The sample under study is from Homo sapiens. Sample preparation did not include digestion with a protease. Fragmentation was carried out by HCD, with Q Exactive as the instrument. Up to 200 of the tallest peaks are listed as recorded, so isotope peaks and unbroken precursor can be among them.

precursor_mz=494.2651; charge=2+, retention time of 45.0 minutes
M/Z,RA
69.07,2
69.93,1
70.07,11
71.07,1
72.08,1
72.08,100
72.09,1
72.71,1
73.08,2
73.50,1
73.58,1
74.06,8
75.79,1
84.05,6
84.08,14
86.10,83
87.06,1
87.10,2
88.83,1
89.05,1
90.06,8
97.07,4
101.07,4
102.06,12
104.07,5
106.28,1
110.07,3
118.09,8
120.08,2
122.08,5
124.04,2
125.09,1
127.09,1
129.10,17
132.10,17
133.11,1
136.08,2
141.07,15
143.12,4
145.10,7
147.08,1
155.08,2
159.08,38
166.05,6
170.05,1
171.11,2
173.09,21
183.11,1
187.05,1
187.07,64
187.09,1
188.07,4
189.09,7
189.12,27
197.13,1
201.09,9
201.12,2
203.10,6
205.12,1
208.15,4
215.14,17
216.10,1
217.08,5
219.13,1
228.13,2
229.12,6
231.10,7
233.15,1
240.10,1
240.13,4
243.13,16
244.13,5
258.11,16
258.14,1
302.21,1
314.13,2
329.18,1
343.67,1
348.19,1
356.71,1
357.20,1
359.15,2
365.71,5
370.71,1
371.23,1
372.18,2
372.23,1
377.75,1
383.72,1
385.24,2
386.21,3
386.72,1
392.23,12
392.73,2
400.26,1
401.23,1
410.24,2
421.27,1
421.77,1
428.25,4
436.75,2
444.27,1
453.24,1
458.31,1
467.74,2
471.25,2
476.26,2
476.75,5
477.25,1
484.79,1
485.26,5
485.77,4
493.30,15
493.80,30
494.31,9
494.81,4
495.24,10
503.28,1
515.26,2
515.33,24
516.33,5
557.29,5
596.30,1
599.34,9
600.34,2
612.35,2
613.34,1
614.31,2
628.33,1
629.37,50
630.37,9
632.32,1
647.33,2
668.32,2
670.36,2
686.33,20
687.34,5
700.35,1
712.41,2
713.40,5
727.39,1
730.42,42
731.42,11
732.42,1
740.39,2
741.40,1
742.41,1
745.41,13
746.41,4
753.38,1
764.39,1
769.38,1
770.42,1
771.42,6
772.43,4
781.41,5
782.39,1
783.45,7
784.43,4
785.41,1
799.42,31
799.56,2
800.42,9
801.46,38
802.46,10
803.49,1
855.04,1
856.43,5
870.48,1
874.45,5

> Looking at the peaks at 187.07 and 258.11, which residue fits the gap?
The separation is 71.04, consistent with alanine (A) at residue mass 71.04.

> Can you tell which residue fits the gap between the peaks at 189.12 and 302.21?
The gap comes to 113.09. The residue that fits is leucine or isoleucine (L/I), residue mass 113.08.

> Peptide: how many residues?
10 residues.

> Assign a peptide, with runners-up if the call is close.
1. GEATNGRLGL [almost certain, 99%]

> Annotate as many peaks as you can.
{"74.06": "imm T", "84.05": "imm E-H2O", "86.10": "imm L/I", "87.06": "imm N", "87.10": "imm L/I 13C", "102.06": "imm E", "132.10": "y1", "133.11": "y1 13C", "145.10": "int AT-CO", "155.08": "int AT-H2O", "159.08": "a2", "171.11": "y2-H2O", "173.09": "int AT", "187.07": "b2", "188.07": "b2 13C", "189.12": "y2", "201.09": "int EA", "216.10": "int TN", "240.10": "b3-H2O", "258.11": "b3", "302.21": "y3", "356.71": "y7-H2O++", "357.20": "y7-NH3++", "359.15": "b4", "365.71": "y7++", "392.23": "y8-H2O++", "392.73": "y8-H2O++ 13C", "401.23": "y8++", "458.31": "y4", "485.26": "parent-H2O++", "515.33": "y5", "516.33": "y5 13C", "612.35": "y6-NH3", "629.37": "y6", "630.37": "y6 13C", "712.41": "y7-H2O", "713.40": "y7-NH3", "730.42": "y7", "731.42": "y7 13C", "732.42": "y7 13C2", "783.45": "y8-H2O", "784.43": "y8-NH3", "801.46": "y8", "802.46": "y8 13C", "856.43": "b9"}